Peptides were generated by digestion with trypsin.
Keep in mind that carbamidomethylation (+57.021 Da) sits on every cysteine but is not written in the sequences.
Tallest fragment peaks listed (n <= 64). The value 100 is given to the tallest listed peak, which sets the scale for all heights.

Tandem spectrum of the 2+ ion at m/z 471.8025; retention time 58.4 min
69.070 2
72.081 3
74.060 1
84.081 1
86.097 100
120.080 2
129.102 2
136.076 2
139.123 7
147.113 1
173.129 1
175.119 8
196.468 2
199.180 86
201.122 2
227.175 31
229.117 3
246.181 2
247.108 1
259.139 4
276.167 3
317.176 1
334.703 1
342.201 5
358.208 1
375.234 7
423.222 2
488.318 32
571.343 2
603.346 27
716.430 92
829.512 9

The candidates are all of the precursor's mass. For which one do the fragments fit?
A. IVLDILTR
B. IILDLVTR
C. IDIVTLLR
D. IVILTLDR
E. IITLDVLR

Choice B (IILDLVTR). Matching the b and y ions to the spectrum gives 3 for A, 8 for B, 4 for C, 2 for D and 4 for E.

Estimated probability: 99%
Ion assignments: 86.097 imm. L/I | 716.430 y6 | 199.180 a2 | 488.318 y4 | 227.175 b2 | 603.346 y5 | 829.512 y7 | 175.119 y1 | 375.234 y3 | 342.201 internal ILD | 259.139 y2-NH3 | 276.167 y2 | 229.117 internal LD | 72.081 imm. V | 201.122 internal VT | 358.208 y3-NH3 | 173.129 internal VT-CO | 74.060 imm. T